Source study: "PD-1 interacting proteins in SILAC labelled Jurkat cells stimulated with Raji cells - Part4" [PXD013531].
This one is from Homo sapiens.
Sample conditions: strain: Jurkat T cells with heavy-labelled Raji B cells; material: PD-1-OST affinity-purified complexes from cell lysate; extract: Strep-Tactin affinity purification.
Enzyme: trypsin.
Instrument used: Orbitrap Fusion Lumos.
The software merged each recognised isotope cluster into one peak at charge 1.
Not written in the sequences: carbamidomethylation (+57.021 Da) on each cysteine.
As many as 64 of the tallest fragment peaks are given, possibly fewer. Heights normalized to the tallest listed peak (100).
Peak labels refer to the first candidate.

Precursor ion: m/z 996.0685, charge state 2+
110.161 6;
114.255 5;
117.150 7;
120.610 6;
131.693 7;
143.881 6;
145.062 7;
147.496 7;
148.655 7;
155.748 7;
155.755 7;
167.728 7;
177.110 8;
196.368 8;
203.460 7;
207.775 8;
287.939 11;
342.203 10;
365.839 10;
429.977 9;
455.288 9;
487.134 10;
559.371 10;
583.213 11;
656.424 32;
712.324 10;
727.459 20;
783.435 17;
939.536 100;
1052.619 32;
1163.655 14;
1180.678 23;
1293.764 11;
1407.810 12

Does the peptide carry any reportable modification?
Yes, namely a heavy SILAC label on K18.

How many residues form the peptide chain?
A total of 18 residues.

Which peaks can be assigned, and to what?
559.371: y5, 656.424: y6 +P, 727.459: y7 +A, 939.536: y9 +PD, 1180.678: y11 +QI, 1293.764: y12 +I, 1407.810: y13 +N, 342.203: b3 +LLD, 455.288: b4 +L, 1163.655: y11-NH3

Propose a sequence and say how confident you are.
LLDLENIQIPDAPPPIPK(+8.01)
P(correct): 99%
Other contenders: n/a

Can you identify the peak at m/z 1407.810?
m/z 1407.810 corresponds to y13, i.e. the last 13 residues (NIQIPDAPPPIPK), charge 1+.

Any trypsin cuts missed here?
No.

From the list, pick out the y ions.
y5, y6, y7, y9, y11, y12 and y13.